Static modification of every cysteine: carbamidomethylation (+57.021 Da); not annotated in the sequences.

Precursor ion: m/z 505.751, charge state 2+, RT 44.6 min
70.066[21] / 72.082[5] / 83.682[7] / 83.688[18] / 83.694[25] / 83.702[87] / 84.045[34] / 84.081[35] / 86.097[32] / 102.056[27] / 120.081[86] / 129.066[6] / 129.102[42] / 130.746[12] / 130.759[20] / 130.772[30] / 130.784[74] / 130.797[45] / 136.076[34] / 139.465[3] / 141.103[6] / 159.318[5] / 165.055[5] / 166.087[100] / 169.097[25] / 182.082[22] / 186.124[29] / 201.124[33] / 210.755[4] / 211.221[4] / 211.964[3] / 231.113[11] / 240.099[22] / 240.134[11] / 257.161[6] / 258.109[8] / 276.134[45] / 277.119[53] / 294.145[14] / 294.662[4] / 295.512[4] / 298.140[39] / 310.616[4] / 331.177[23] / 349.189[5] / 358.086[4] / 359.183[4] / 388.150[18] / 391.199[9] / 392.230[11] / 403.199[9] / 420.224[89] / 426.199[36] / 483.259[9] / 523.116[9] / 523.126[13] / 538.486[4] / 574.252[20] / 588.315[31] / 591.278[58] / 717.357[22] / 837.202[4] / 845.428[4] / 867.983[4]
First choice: GKYAPAEQF
Confidence: very strong, 99%
Alternatives: n/a
Monoisotopic mass: 1009.4869 Da | Share of listed intensity explained: 60% | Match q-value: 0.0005 | Protein: Polyhomeotic-like protein 1 (PHC1, P78364) | Measured neutral mass: 1009.487 Da | Order not fixed by the main ion series: G1-K2, P5-A6
Matched peaks:
* 70.066 = P immonium
* 84.045 = E-18 immonium
* 84.081 = K-17 immonium
* 102.056 = E immonium
* 120.081 = F immonium
* 136.076 = Y immonium
* 166.087 = y1
* 169.097 = b2-17
* 186.124 = b2
* 240.099 = int. EQ-18
* 240.134 = int. APA
* 258.109 = int. EQ
* 276.134 = y2-18
* 277.119 = y2-17
* 294.145 = y2
* 294.662 = b6^2+
* 298.140 = int. PAE
* 331.177 = b3-18
* 349.189 = b3
* 359.183 = b7^2+
* 392.230 = a4
* 403.199 = b4-17
* 420.224 = b4
* 426.199 = int. PAEQ
* 574.252 = y5-17
* 588.315 = b6
* 591.278 = y5
* 717.357 = b7

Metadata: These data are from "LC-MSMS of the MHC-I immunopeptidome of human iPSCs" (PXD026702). organism=Homo sapiens. Undigested sample; no protease applied. What were the spectra measured on? Q Exactive HF.